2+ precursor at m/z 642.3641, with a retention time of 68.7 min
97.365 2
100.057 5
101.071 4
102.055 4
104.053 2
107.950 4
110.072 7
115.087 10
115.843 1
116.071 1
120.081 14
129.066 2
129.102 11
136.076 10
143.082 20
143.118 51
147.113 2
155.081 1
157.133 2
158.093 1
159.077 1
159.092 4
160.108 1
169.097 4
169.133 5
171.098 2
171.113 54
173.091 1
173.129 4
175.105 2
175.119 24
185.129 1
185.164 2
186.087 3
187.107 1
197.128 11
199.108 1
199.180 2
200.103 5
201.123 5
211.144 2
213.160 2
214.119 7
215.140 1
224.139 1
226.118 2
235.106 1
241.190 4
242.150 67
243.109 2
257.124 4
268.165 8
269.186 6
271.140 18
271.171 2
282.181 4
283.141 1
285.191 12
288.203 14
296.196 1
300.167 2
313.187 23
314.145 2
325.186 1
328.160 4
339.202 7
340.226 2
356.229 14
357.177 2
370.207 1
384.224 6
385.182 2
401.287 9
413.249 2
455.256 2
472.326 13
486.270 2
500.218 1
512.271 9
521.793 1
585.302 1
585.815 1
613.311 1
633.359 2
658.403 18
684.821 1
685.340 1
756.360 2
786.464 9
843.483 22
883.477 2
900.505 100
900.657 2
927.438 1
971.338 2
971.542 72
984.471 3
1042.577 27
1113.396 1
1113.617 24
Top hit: GIAAAGGQWAILR
Probability: 99%
Error: -0.7 ppm
Intensity explained: 77%
Bonds covered: 11 of 12
Protein match: dTDP-4-dehydrorhamnose reductase (Pden_2120, A1B3W8)
Residues: 132-144
Organism: Paracoccus denitrificans
Observed mass: 1282.714 Da
Identified fragments: y1 175.119, y2 288.203, y3 401.287, y4 472.326, y5 658.403, y6 786.464, y7 843.483, y8 900.505, y9 971.542, y9 2+ 486.270, y10 1042.577, y10 2+ 521.793, y11 1113.617, b2 171.113, b3 242.150, b4 313.187, b5 384.224, y1-NH3 158.093, y8-NH3 883.477, b3-H2O 224.139, a2 143.118, a4 285.191, a5 356.229, precursor-H2O 2+ 633.359, internal AA-CO 115.087, internal AG 129.066, internal AA 143.082, internal IA-CO 157.133, internal IA 185.129, internal GQ 186.087, internal AAG 200.103, internal AAA 214.119, internal GGQ 243.109, internal AAGG 257.124, internal AAAG 271.140, internal AGGQ 314.145, imm Q 101.071, imm W 159.092

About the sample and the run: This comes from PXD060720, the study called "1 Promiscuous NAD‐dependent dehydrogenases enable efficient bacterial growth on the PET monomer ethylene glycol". Organism of origin: Paracoccus denitrificans SD1. Sample details: material: cells. Digestion: trypsin. The mass spectrometer used was Orbitrap Exploris 480, with HCD as the fragmentation method.